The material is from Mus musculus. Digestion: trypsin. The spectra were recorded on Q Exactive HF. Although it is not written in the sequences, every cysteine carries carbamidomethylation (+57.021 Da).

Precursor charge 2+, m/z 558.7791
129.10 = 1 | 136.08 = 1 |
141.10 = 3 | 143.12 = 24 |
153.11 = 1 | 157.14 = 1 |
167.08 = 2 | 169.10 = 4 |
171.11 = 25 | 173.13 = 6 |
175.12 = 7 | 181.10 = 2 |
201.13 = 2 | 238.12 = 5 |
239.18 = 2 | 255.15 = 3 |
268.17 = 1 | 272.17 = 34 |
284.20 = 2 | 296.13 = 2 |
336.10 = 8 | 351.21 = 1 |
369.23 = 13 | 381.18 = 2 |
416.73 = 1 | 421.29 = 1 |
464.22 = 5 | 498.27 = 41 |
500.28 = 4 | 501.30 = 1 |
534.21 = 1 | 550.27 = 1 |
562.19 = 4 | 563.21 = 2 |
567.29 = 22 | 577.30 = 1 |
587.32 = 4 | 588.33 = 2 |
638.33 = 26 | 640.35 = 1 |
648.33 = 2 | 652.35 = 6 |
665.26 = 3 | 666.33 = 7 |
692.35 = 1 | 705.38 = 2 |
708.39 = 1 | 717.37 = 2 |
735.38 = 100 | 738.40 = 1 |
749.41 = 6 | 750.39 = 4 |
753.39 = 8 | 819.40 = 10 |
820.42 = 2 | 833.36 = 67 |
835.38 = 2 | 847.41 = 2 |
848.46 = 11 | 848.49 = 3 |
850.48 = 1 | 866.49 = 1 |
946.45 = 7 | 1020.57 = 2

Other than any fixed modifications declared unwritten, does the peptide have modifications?
Yes, phosphorylation on S6.

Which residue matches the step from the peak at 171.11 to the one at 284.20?
The interval measures 113.09 and matches leucine or isoleucine (L/I), residue mass 113.08.

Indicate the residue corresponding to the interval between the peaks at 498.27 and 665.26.
The separation is 166.99, consistent with serine (S) with phosphorylation at residue mass 167.00.

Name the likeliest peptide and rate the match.
- AVLPAS(ph)PEPR, probability 99%

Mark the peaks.
175.12 y1+ +R, 272.17 y2+ +P, 498.27 y4+ +PE, 665.26 y5+ +S(ph), 833.36 y7+ +PA, 946.45 y8+ +L, 171.11 b2+ +AV, 284.20 b3+ +L, 255.15 y2-NH3+, 567.29 y5-H3PO4+, 638.33 y6-H3PO4+, 735.38 y7-H3PO4+, 848.46 y8-H3PO4+, 153.11 b2-H2O+, 143.12 a2+, 550.27 precursor-NH3++, 336.10 int(PAS(ph)), 562.19 int(PAS(ph)PE)